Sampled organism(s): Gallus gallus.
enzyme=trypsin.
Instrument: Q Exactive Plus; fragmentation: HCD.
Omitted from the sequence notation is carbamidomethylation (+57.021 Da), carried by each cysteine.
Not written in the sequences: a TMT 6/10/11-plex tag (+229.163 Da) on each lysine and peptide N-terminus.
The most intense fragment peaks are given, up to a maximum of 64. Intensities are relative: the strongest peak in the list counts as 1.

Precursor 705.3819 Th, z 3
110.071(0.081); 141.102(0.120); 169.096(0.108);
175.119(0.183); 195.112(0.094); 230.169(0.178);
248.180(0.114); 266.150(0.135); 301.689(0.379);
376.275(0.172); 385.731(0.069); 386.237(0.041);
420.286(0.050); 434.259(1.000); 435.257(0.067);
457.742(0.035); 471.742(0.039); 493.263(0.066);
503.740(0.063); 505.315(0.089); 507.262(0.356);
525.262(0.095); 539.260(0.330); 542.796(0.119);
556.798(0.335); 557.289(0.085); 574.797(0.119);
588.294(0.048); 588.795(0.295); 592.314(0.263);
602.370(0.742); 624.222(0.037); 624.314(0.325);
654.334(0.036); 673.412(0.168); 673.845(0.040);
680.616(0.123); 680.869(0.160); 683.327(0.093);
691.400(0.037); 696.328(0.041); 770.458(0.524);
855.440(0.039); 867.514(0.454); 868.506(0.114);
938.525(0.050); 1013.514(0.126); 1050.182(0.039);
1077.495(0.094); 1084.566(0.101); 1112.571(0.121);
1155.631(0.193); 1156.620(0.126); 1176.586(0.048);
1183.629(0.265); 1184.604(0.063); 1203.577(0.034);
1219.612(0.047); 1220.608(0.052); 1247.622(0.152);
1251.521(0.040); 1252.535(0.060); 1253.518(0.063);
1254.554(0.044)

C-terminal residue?
That is lysine (K).

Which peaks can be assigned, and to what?
y1 +K at 376.275 | y2 +E at 505.315 | y3 +P at 602.370 | y3^2 at 301.689 | y4 +A at 673.412 | y5 +P at 770.458 | y5^2 at 385.731 | y6 +P at 867.514 | y6^2 at 434.259 | b7^2 at 503.740 | b8^2 +A at 539.260 | b9 +V at 1176.586 | b9^2 at 588.795 | b10 +A at 1247.622 | b10^2 at 624.314 | b8-CH4SO at 1013.514 | b10-CH4SO at 1183.629 | internal AP-CO at 141.102 | internal AP at 169.096 | internal PP at 195.112 | internal APP at 266.150 | cleaved tag at 230.169

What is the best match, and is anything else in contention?
M(+15.99)REESGAAVAPPAPEK (almost certain)

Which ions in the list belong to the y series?
y1, y2, y3, y4, y5 and y6.

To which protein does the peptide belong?
DNA (cytosine-5)-methyltransferase 1 (DNMT1, Q92072), residues 1514 to 1529.